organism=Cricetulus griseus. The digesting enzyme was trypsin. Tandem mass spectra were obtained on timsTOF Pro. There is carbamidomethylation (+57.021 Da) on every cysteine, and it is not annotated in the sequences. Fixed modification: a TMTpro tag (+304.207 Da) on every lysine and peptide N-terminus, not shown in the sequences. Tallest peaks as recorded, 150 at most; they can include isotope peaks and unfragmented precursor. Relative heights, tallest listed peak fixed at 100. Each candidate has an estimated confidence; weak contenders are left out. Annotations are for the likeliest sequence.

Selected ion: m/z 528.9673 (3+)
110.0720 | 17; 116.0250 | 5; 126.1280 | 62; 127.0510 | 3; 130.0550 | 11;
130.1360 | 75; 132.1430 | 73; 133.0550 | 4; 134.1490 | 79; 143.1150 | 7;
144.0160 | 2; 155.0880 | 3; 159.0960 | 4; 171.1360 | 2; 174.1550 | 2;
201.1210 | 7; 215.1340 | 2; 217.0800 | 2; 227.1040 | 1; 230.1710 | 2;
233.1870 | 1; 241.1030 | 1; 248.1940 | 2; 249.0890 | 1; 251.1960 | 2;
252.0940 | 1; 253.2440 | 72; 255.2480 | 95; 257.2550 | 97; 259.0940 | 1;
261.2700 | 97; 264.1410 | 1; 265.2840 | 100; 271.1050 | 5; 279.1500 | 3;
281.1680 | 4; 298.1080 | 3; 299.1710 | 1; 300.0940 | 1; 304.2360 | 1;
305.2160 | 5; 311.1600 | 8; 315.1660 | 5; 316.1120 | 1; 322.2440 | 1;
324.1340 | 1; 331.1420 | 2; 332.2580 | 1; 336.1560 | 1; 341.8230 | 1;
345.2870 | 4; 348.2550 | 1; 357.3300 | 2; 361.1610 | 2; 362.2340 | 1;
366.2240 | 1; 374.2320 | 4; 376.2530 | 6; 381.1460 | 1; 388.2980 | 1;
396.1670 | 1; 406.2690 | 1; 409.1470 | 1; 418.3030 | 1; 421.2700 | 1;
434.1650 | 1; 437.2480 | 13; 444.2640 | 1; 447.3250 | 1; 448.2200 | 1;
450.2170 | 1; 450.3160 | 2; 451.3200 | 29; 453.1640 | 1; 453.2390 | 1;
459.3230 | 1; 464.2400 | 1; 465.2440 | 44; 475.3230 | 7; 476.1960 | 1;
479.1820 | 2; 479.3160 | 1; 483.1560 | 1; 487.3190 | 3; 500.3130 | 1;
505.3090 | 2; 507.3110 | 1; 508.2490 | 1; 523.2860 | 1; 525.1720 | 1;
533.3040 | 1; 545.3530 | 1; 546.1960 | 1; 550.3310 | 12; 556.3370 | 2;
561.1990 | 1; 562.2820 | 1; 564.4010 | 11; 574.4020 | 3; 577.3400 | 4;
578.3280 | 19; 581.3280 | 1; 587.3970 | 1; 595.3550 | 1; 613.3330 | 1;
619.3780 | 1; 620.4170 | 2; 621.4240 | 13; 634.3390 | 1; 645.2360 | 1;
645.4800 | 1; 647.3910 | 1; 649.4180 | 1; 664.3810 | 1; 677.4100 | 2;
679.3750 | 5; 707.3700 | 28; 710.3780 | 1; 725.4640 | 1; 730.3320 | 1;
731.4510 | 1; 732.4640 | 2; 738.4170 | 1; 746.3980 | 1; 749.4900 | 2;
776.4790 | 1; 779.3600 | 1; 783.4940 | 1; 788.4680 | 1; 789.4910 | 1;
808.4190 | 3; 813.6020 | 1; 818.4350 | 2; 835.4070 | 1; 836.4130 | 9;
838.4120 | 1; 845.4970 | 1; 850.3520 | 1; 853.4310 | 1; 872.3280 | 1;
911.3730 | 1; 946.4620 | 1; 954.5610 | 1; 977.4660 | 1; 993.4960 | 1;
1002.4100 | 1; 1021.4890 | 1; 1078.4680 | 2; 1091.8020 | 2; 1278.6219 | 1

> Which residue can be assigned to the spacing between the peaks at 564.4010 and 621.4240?
Subtraction gives 57.0230, which matches the residue mass of glycine (G) (57.0215).

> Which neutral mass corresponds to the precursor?
With 1.00728 as the proton mass, (m/z − 1.00728) × 3 = 1583.880 Da.

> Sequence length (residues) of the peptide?
Number of residues: 8.

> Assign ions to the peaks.
451.3200 [y1] | 564.4010 [y2] | 621.4240 [y3] | 465.2440 [b1] | 578.3280 [b2] | 707.3700 [b3] | 836.4130 [b4] | 1021.4890 [b6] | 946.4620 [b5-18] | 437.2480 [a1] | 550.3310 [a2] | 679.3750 [a3] | 808.4190 [a4] | 993.4960 [a6] | 299.1710 [int QGL] | 305.2160 [tag ion] | 126.1280 [reporter ion] | 130.1360 [reporter ion] | 132.1430 [reporter ion] | 134.1490 [reporter ion]

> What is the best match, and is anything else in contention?
CLEEQGLK
Certainty: high, 99%
Could also be: none

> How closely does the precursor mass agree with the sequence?
The expected m/z is 528.9686, making the error -2.4 ppm.